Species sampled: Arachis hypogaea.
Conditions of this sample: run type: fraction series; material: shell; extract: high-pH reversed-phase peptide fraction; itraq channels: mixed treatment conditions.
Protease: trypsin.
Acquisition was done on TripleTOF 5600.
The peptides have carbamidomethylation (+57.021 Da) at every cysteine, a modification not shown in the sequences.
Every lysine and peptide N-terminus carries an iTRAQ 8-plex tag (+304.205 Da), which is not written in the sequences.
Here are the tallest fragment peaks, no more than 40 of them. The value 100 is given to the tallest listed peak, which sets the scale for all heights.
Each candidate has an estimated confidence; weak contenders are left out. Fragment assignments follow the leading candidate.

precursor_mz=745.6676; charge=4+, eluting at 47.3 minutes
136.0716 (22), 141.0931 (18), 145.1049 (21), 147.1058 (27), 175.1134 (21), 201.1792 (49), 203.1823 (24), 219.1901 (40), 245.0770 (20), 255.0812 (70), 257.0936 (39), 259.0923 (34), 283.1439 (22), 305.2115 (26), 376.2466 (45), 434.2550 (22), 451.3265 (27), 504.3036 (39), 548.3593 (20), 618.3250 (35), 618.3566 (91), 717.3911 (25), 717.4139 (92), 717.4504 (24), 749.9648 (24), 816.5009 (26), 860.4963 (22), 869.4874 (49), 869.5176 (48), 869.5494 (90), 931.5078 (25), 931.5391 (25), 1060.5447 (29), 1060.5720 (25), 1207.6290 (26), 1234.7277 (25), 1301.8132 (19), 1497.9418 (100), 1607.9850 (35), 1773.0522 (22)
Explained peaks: 245.08 (int DE) | 305.21 (cleaved tag) | 376.25 (b1) | 504.30 (b2) | 618.36 (b3) | 717.41 (b4) | 869.52 (y8) | 931.51 (b6) | 1060.54 (b7) | 1207.63 (b8) | 1301.81 (y9) | 1497.94 (y11) | 1607.99 (y12-H2O) | 1773.05 (y13)
Top hit: AQNVVDEFFQPVKPSLGQIVR, probability 99%
Modifications: only the fixed ones
Chemical formula: C122[13C]14H219N35[15N]2O37
Monoisotopic mass: 2978.6803 Da
Bonds covered: 10 of 20
Stretches of unproven order: V5-D6, F9-Q10, P11-V12, P14-R21